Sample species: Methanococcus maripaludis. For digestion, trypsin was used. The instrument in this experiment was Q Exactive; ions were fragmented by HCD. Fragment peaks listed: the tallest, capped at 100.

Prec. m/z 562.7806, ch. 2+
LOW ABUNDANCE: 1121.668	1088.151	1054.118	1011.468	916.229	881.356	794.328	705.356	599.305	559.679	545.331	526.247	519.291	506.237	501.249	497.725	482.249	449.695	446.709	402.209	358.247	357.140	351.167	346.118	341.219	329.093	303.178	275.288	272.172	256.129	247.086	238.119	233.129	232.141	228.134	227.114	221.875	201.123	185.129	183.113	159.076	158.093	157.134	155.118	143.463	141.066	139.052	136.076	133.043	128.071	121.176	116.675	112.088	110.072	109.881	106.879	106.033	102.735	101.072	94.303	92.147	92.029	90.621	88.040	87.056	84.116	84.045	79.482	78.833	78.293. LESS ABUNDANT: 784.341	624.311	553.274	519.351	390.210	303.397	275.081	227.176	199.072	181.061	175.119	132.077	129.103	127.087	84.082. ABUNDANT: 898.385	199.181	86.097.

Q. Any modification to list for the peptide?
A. Yes, the peptide bears carbamidomethylation on C4.

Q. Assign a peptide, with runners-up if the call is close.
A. LLNC(cam)AYSAGR, probability 99%

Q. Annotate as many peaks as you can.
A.
y1: 175.119
y2: 232.141
y3: 303.178
y4: 390.210
y5: 553.274
y6: 624.311
y7: 784.341
y8: 898.385
y8 2+: 449.695
y9: 1011.468
y9 2+: 506.237
b2: 227.176
b3: 341.219
b4: 501.249
y1-NH3: 158.093
y8-NH3: 881.356
y9-NH3 2+: 497.725
a2: 199.181
int(SA-H2O): 141.066
int(SA): 159.076
int(LN): 228.134
int(NC(cam)-CO): 247.086
int(NC(cam)): 275.081
int(NC(cam)A): 346.118
Imm-L/I: 86.097
Imm-N: 87.056
Imm-R-NH3: 112.088
Imm-C(cam): 133.043
Imm-Y: 136.076

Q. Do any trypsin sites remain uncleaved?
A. Zero missed sites.

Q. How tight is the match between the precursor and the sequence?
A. Computed m/z 562.7795, giving +2.0 ppm error.

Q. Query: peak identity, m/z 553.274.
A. Assignment for m/z 553.274: y5, i.e. the last 5 residues (YSAGR), charge 1+.